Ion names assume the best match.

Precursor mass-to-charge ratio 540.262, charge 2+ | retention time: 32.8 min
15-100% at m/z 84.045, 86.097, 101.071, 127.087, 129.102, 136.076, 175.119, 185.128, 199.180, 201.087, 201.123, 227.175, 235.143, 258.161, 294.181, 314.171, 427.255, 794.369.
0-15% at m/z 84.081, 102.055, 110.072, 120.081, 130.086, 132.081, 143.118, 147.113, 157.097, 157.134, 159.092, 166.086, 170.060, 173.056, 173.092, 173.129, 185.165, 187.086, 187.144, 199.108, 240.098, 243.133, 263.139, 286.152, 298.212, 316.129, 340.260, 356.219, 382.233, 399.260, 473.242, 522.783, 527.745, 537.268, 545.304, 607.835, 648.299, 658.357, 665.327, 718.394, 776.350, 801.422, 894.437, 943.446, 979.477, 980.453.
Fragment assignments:
| m/z | ion |
|---|---|
| 147.113 | y1 +K |
| 294.181 | y2 +F |
| 537.268 | y5 +GAD |
| 665.327 | y6 +Q |
| 794.369 | y7 +E |
| 980.453 | y8 +W |
| 286.152 | b2 +VW |
| 129.102 | y1-H2O |
| 130.086 | y1-NH3 |
| 648.299 | y6-NH3 |
| 776.350 | y7-H2O |
| 258.161 | a2 |
| 84.045 | immonium E-H2O |
| 84.081 | immonium K-NH3 |
| 101.071 | immonium Q |
| 102.055 | immonium E |
| 120.081 | immonium F |
| 159.092 | immonium W |
ID: VWEQGADFK, probability 0.99
Modified residues: none
Elemental formula: C50H70N12O15
Intensity explained: 25%
Organism: Paracoccus denitrificans
Neutral mass: 1078.509 Da

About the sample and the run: The biological material was derived from Paracoccus denitrificans SD1. Digestion of the proteins employed trypsin. Mass spectrometer Orbitrap Exploris 480, fragmentation HCD.